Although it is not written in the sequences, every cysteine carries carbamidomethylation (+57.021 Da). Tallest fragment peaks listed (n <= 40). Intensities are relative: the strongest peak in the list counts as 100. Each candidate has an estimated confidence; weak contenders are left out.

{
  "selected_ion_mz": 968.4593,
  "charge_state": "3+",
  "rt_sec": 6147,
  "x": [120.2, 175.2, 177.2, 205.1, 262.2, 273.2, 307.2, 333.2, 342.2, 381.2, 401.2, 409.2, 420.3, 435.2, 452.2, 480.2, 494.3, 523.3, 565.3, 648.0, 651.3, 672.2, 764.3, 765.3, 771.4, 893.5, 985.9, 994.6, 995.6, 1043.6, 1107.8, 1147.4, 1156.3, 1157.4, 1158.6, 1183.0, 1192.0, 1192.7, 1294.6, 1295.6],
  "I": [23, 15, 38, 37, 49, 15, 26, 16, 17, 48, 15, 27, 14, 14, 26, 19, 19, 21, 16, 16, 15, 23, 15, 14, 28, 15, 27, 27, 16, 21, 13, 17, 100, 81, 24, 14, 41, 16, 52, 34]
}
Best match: GFGFIAPEDGSADVFVHYTEIQGSGFR
ID confidence: 99%
Lower-ranked matches: none
Modified residues: none
Elemental formula: C133H187N33O41
Monoisotopic mass: 2902.3562 Da
Backbone bonds with an ion: 14 of 26
From protein: Probable cold shock protein A (cspA, A0R5E1)
Position in protein: 14-40
Order not fixed by the main ion series: G1-F2, E8-D9, G10-V16, H17-Y18, G23-F26
Labelled peaks: 120.2: imm(F) | 175.2: y1 | 177.2: a2 | 205.1: b2 | 262.2: b3 | 381.2: a4 | 409.2: b4 | 494.3: a5 | 523.3: y5 | 565.3: a6 | 648.0: y11^2 | 651.3: y6 | 764.3: y7 | 771.4: y13^2 or y21^3 | 893.5: y8 | 985.9: y18^2 | 994.6: y9 | 995.6: y9 13C | 1107.8: y20^2 | 1156.3: y21^2 | 1192.0: y22^2 | 1294.6: y11 | 1295.6: y11 13C

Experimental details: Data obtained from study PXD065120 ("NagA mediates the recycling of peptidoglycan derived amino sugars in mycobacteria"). Taxonomy: Mycolicibacterium smegmatis. Cells grown in 7H9 to OD600 0.8, lysed by lysozyme, bead-beating and sonication; proteins run briefly on SDS-PAGE, in-gel trypsin digestion; nanoLC on Orbitrap Fusion, HCD, label-free. Protein digestion was performed with trypsin. Instrument: Orbitrap Fusion. The fragment scans are low resolution (about ±0.5 m/z).